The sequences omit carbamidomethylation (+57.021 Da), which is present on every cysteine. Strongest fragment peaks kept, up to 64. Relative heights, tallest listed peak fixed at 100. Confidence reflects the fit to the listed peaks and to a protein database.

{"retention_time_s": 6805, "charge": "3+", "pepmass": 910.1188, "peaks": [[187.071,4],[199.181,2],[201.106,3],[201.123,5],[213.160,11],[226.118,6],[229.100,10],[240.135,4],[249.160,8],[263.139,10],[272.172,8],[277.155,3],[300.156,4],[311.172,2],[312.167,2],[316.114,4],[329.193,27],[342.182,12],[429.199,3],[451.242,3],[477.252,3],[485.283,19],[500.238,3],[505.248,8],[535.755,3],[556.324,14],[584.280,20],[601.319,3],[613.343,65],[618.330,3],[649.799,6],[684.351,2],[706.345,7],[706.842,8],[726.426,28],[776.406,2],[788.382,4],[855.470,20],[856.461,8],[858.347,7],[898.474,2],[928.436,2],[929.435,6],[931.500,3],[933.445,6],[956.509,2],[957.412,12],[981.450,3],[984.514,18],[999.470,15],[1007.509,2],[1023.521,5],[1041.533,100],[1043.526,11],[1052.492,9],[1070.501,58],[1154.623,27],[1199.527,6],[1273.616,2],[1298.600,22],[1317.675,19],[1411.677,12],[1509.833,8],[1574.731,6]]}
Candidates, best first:
1) IVIGEGDEDAAPMLYIGEEIGAGVGPR (99%)
Mods: none
Elemental formula: C119H190N30O41S
Calculated monoisotopic mass: 2727.3425 Da
Precursor error: -2.9 ppm
Backbone bonds with an ion: 17 of 26
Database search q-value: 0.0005
Precursor neutral mass: 2727.335 Da
Annotation:
* 187.071 = internal-GE
* 201.106 = internal-PM-CO
* 213.160 = b2
* 229.100 = internal-PM
* 240.135 = internal-AAP
* 249.160 = internal-LY-CO
* 272.172 = y2
* 277.155 = internal-LY
* 300.156 = internal-IGE
* 311.172 = internal-GVGP
* 312.167 = y3-NH3
* 316.114 = internal-EDA
* 329.193 = y3
* 342.182 = internal-PML
* 429.199 = internal-IGEE
* 485.283 = y5
* 505.248 = internal-PMLY
* 556.324 = y6
* 613.343 = y7
* 618.330 = internal-PMLYI
* 684.351 = b7
* 726.426 = y8
* 855.470 = y9
* 928.436 = b9
* 981.450 = b10-H2O
* 984.514 = y10
* 999.470 = b10
* 1023.521 = y11-H2O
* 1041.533 = y11
* 1052.492 = b11-H2O
* 1070.501 = b11
* 1154.623 = y12
* 1298.600 = b13
* 1317.675 = y13
* 1411.677 = b14
* 1574.731 = b15

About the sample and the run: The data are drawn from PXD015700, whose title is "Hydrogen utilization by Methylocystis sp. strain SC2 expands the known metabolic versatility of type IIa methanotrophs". Sample organism: Methylocystis hydrogenophila. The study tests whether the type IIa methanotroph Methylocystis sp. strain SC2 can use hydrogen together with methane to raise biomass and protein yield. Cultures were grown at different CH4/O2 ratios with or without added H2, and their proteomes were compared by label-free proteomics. Sample conditions: strain: SC2; material: cells. Protein digestion was performed with trypsin. These spectra were measured on Q Exactive.